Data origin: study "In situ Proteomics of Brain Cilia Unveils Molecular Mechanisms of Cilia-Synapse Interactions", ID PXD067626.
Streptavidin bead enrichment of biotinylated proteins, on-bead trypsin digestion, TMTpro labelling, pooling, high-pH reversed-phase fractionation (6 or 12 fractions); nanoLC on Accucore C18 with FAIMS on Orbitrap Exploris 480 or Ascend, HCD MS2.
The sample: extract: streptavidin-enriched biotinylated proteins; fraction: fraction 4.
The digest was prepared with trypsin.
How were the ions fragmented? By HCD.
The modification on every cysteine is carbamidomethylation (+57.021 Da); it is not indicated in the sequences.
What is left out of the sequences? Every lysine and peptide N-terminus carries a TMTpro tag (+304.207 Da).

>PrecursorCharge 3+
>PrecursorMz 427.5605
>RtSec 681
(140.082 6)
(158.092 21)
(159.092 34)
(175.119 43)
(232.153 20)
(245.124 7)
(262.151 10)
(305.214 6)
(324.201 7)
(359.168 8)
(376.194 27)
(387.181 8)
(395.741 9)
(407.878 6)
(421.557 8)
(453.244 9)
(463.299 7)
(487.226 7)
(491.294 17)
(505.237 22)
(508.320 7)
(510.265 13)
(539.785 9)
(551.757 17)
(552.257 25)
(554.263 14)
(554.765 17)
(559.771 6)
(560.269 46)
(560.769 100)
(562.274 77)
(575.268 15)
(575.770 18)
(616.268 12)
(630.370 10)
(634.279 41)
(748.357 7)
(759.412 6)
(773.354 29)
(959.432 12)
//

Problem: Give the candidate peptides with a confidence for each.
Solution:
1. WREENSR - 99%

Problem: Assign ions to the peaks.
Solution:
ion	m/z
y1	175.119
y5	634.279
immonium W	159.092
y6-17	773.354
y3	376.194
y4	505.237
y1-17	158.092
b1	491.294
b5(2+)	510.265
y5-18	616.268
y2	262.151
b2-17	630.370
b4(2+)	453.244
y3-17	359.168
y6-17(2+)	387.181
p-18(3+)	421.557
y4-18	487.226
b2(2+)	324.201
y2-17	245.124
a1	463.299
intact tag	305.214
b3-17	759.412

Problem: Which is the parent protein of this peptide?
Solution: ER membrane protein complex subunit 2 (Emc2, Q9CRD2), residues 22 to 28.

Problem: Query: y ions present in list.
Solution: y1, y2, y3, y4 and y5.